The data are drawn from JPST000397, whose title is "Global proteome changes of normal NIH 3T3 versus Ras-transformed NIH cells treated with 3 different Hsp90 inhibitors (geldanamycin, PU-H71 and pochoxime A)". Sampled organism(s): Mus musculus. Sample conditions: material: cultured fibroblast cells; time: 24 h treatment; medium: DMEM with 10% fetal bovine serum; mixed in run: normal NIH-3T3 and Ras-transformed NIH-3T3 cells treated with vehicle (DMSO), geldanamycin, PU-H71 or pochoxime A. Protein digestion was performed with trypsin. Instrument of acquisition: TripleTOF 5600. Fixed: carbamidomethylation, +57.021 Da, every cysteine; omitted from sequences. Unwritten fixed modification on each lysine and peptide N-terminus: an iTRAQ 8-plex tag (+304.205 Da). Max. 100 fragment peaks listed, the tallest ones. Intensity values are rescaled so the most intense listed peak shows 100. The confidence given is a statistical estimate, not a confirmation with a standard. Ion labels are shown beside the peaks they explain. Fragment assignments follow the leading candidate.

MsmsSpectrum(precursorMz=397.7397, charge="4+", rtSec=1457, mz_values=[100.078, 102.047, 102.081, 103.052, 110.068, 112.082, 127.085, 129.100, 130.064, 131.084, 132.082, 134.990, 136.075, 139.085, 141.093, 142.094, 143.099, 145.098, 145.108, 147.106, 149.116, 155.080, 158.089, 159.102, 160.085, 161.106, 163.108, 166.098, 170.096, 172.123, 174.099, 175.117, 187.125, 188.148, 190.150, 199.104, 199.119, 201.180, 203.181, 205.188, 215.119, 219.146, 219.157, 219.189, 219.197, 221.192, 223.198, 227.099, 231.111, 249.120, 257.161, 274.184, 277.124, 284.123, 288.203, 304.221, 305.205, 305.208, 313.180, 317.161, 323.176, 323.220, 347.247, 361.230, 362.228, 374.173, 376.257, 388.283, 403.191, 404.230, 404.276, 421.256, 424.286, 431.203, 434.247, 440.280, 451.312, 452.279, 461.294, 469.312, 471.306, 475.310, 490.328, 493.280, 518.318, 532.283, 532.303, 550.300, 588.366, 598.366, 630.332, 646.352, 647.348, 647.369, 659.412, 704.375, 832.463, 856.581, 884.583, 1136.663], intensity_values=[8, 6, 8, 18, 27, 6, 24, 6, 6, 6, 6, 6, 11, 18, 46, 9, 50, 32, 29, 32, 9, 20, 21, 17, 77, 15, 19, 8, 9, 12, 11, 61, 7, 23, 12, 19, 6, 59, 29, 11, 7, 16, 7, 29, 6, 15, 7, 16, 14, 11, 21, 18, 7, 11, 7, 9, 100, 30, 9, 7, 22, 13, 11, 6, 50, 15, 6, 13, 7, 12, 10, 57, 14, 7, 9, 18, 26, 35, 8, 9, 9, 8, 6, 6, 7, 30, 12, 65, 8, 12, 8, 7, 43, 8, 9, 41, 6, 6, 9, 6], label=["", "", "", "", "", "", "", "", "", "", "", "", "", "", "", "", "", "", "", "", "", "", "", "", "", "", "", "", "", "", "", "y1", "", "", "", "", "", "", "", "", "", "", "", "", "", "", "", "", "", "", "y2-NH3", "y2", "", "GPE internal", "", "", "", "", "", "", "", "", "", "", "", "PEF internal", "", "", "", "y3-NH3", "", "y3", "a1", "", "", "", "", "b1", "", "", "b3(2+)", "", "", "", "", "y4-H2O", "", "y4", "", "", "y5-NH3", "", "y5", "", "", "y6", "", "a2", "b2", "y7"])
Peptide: FKGPEFVR
Probability correct: 99%
PTMs: only the fixed ones
Cleavages seen: 7 of 7
Taxon: Mus musculus